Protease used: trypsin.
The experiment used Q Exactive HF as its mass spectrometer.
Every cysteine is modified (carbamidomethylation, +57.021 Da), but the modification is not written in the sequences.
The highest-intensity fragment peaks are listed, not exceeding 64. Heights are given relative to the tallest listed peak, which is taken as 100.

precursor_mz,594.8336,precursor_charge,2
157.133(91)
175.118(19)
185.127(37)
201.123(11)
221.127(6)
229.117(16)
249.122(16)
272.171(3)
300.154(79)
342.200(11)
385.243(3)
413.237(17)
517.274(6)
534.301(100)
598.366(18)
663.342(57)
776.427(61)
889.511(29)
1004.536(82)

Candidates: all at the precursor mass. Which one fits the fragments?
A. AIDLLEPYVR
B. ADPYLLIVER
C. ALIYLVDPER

Option A. Totals of matched b and y ions: 9 for A, 1 for B and 3 for C.

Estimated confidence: 99%
Interpreted peaks:
mz,ion
175.118,y1
534.301,y4
663.342,y5
776.427,y6
889.511,y7
1004.536,y8
185.127,b2
300.154,b3
413.237,b4
517.274,y4-NH3
157.133,a2
385.243,a4
201.123,internal ID-CO
229.117,internal ID
342.200,internal IDL